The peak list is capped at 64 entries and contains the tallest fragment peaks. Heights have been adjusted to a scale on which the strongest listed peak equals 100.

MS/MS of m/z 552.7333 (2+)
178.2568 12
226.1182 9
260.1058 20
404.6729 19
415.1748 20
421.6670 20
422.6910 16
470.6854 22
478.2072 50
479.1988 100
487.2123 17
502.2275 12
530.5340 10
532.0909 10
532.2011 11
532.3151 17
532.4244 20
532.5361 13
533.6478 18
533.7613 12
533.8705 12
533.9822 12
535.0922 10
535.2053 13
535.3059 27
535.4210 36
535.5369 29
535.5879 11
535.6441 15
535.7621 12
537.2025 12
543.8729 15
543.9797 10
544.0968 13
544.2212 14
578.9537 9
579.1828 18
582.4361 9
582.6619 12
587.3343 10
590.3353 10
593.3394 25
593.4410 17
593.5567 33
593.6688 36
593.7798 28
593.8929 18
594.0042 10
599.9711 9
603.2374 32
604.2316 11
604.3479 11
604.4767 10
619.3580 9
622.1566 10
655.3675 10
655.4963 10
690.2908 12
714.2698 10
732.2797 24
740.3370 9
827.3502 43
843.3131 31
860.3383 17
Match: FPQEGMHQM
Conf.: almost certain
Alternative assignments: -
PTMs: none | Formula: C47H69N13O14S2 | Monoisotopic mass: 1103.4528 Da | Precursor mass error: -0.7 ppm | Explained intensity: 37% | Cleavages seen: 7 of 8 | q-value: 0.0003 | Observed mass: 1103.452 Da
Ions assigned:
415.17	y3
603.24	y5
732.28	y6
860.34	y7
479.20	y8 2+
502.23	b4
690.29	b6
827.35	b7
478.21	b8 2+
260.11	y2-H2O
714.27	y6-H2O
843.31	y7-NH3
421.67	y7-H2O 2+
470.69	y8-NH3 2+
544.22	precursor-NH3 2+

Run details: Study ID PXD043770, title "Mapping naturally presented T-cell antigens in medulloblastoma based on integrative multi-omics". Sample origin: Homo sapiens. Sample details: material: brain tumor tissue; clinical group: medulloblastoma; extract: HLA class I immunoprecipitation (W6/32). Which protease was used? None; the peptides were measured undigested. Instrument: Orbitrap Fusion Lumos, CID.